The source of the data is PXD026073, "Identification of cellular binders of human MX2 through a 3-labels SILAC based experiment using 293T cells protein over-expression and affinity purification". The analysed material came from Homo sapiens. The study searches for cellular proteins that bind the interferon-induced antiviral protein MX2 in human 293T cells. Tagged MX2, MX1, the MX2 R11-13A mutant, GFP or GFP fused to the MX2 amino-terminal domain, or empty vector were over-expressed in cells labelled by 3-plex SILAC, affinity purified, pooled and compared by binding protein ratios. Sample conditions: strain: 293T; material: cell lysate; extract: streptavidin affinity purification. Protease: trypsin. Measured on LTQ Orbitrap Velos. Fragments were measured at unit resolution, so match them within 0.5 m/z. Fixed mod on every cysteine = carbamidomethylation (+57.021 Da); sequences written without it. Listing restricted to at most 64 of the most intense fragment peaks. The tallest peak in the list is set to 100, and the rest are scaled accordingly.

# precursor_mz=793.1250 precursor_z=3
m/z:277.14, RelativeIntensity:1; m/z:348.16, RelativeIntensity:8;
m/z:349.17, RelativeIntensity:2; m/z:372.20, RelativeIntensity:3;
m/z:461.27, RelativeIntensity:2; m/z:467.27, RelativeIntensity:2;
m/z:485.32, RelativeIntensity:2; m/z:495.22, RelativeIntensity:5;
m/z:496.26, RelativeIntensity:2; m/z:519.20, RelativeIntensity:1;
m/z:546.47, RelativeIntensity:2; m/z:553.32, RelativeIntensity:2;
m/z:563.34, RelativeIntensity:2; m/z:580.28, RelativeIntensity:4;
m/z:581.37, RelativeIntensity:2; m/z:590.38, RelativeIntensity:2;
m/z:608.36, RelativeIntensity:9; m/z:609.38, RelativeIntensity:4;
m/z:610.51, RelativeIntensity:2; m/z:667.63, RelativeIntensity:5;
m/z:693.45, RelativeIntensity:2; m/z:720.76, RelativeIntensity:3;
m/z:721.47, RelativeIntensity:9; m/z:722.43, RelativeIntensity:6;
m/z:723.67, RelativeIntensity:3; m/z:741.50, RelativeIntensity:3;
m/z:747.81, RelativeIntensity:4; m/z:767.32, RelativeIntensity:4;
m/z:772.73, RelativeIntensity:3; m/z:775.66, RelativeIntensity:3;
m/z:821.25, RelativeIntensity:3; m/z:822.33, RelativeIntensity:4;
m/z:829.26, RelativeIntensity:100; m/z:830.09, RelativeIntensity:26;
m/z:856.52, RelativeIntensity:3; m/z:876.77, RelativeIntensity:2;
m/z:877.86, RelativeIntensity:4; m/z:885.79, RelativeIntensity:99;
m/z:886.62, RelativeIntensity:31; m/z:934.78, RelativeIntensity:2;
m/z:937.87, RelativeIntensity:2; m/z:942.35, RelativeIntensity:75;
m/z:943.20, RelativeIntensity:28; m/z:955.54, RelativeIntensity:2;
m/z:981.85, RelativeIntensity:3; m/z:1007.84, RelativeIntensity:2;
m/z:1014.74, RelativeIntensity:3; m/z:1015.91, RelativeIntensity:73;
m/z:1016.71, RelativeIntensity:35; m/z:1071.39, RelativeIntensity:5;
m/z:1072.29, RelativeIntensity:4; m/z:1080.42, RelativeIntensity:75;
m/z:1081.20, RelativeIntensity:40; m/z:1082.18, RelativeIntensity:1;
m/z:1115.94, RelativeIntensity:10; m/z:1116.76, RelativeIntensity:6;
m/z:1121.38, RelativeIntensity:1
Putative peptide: FAEFLLPLLIEK(+8.01)VDSEVLSAK(+8.01)
Est. probability: 99%
Mods: a heavy SILAC label on K12 and a heavy SILAC label on K21 | Monoisotopic mass: 2376.3527 Da | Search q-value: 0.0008 | Organism: Homo sapiens | Stretches of unproven order: P7-L9, I10-K12, S15-K21
Marked peaks:
741.50  y7
856.52  y8
955.54  y9
667.63  y12^2
829.26  y15^2
885.79  y16^2
942.35  y17^2
1015.91  y18^2
1080.42  y19^2
1115.94  y20^2
348.16  b3
495.22  b4
608.36  b5
721.47  b6
590.38  b5-18
496.26  b4 iso1
609.38  b5 iso1
722.43  b6 iso1